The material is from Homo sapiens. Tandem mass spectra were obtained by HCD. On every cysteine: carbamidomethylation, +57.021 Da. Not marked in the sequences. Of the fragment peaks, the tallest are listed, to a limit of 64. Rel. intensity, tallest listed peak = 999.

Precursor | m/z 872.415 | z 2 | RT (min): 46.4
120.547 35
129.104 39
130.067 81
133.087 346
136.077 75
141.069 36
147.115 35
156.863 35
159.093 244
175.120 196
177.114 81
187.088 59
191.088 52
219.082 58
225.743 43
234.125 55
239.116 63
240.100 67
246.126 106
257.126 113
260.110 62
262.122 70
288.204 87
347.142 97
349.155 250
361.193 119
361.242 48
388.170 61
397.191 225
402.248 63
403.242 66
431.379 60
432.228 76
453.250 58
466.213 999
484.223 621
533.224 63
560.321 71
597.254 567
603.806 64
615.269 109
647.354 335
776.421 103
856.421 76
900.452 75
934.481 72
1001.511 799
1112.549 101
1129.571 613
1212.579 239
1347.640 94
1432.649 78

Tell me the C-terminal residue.
The residue is arginine (R).

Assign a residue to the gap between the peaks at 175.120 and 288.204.
Peak-to-peak difference 113.084; matches leucine or isoleucine (L/I), residue mass 113.084.

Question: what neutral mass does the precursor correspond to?
(m/z − 1.00728) × 2 = 1742.815 Da.

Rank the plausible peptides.
(-17.03)-QVWSMQQPESSANIR (99%)

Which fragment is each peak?
159.093 is Imm-W, 175.120 is y1, 191.088 is SM-CO internal, 219.082 is SM internal, 257.126 is QQ internal, 260.110 is MQ internal, 288.204 is y2, 347.142 is SMQ internal, 388.170 is MQQ internal, 397.191 is b3, 402.248 is y3, 466.213 is b4-H2O, 484.223 is b4, 533.224 is WSMQ internal, 560.321 is y5, 597.254 is b5-H2O, 615.269 is b5, 647.354 is y6, 856.421 is y8-NH3, 1001.511 is y9, 1112.549 is y10-NH3, 1129.571 is y10, 1347.640 is y12

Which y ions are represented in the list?
y1, y2, y3, y5, y6, y9, y10 and y12.

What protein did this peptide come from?
Fc receptor-like protein 2 (FCRL2, Q96LA5), residues 476 to 490.

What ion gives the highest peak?
The peak at m/z 466.213 is the ion b4-H2O, which here means the first 4 residues (QVWS), charge 1+ after loss of water.

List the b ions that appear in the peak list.
b3, b4 and b5.